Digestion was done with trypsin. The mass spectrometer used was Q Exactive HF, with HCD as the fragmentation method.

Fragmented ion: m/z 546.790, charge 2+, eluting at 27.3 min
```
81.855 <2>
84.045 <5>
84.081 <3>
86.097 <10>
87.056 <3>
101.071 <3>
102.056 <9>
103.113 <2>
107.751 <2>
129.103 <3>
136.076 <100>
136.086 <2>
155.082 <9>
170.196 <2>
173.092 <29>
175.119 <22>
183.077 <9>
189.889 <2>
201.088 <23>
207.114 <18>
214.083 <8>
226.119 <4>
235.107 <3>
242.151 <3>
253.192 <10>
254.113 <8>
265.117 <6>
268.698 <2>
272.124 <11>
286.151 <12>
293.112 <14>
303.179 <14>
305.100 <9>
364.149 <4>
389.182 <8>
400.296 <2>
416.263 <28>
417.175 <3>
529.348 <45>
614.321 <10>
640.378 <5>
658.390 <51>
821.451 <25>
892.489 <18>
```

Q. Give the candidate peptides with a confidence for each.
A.
- EAAYEIIQR [almost certain, 99%]

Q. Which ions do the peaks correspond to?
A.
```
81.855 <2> ?
84.045 <5> E-18 immonium
84.081 <3> ?
86.097 <10> L/I immonium
87.056 <3> ?
101.071 <3> Q immonium
102.056 <9> a1
103.113 <2> ?
107.751 <2> ?
129.103 <3> ?
136.076 <100> Y immonium
136.086 <2> ?
155.082 <9> ?
170.196 <2> ?
173.092 <29> a2
175.119 <22> y1
183.077 <9> b2-18
189.889 <2> ?
201.088 <23> b2
207.114 <18> internal AY-28
214.083 <8> ?
226.119 <4> ?
235.107 <3> internal AY
242.151 <3> internal IQ
253.192 <10> ?
254.113 <8> b3-18
265.117 <6> internal YE-28
268.698 <2> ?
272.124 <11> b3
286.151 <12> y2-17
293.112 <14> internal YE
303.179 <14> y2
305.100 <9> ?
364.149 <4> internal AYE
389.182 <8> ?
400.296 <2> ?
416.263 <28> y3
417.175 <3> b4-18
529.348 <45> y4
614.321 <10> ?
640.378 <5> y5-18
658.390 <51> y5
821.451 <25> y6
892.489 <18> y7
```

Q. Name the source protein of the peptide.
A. L-lactate dehydrogenase (SMACR_01412, A0A8S8ZVU1), residues 228 to 236.

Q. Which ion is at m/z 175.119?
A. m/z 175.119 = y1; the last residue (R), charge 1+.

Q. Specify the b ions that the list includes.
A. b2 and b3.

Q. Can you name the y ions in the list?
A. y1, y2, y3, y4, y5, y6 and y7.